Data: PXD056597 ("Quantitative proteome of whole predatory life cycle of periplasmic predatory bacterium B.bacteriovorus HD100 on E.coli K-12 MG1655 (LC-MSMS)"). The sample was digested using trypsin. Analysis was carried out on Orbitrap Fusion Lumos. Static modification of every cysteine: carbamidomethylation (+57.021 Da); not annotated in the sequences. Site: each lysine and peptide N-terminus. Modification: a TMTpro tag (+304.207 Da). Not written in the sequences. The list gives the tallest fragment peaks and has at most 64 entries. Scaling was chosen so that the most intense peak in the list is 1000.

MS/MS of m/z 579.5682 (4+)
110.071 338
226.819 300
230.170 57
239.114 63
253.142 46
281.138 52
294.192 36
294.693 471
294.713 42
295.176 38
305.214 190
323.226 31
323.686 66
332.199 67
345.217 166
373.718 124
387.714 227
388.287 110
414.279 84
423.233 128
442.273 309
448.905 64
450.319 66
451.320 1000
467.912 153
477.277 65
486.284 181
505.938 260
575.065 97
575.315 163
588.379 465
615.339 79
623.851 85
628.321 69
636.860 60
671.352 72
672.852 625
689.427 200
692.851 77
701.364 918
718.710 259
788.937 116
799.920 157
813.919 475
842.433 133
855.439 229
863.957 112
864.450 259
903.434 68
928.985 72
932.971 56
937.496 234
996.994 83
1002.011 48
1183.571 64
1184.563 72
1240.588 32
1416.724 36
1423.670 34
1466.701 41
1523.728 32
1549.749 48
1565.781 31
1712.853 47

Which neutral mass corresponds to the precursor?
The expression (m/z − 1.00728) × 4 evaluates to 2314.244 Da.

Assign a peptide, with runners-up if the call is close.
HFGQAIRDDGPQTHK
ID confidence: very strong

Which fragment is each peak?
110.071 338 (immonium H)
226.819 300 (unknown)
230.170 57 (unknown)
239.114 63 (int TH)
253.142 46 (unknown)
281.138 52 (unknown)
294.192 36 (unknown)
294.693 471 (y2++)
294.713 42 (unknown)
295.176 38 (b2++)
305.214 190 (cleaved tag)
323.226 31 (unknown)
323.686 66 (b3++)
332.199 67 (unknown)
345.217 166 (y3++)
373.718 124 (unknown)
387.714 227 (b4++)
388.287 110 (unknown)
414.279 84 (a1)
423.233 128 (b5++)
442.273 309 (b1)
448.905 64 (b9+++)
450.319 66 (unknown)
451.320 1000 (y1)
467.912 153 (b10+++)
477.277 65 (y6-H2O++)
486.284 181 (y6++)
505.938 260 (unknown)
575.065 97 (parent-H2O++++)
575.315 163 (parent-NH3++++)
588.379 465 (y2)
615.339 79 (b8++)
623.851 85 (unknown)
628.321 69 (unknown)
636.860 60 (unknown)
671.352 72 (unknown)
672.852 625 (b9++)
689.427 200 (y3)
692.851 77 (b10-NH3++)
701.364 918 (b10++)
718.710 259 (unknown)
788.937 116 (unknown)
799.920 157 (unknown)
813.919 475 (b12++)
842.433 133 (unknown)
855.439 229 (b13-H2O++)
863.957 112 (y13++)
864.450 259 (b13++)
903.434 68 (unknown)
928.985 72 (y14-NH3++)
932.971 56 (b14++)
937.496 234 (y14++)
996.994 83 (unknown)
1002.011 48 (unknown)
1183.571 64 (unknown)
1184.563 72 (unknown)
1240.588 32 (unknown)
1416.724 36 (unknown)
1423.670 34 (unknown)
1466.701 41 (unknown)
1523.728 32 (unknown)
1549.749 48 (unknown)
1565.781 31 (unknown)
1712.853 47 (unknown)

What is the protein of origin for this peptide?
Phospho-N-acetylmuramoyl-pentapeptide-transferase (mraY, Q6MIF7), residues 52 to 66.

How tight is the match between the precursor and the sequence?
Using the theoretical m/z of 579.5680, one obtains an error of +0.4 ppm.

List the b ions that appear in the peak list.
b1, b2, b3, b4, b5, b8, b9, b10, b12, b13 and b14.

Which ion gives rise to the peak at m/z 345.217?
m/z 345.217 is assigned as y3++, that is, the last 3 residues (THK), charge 2+.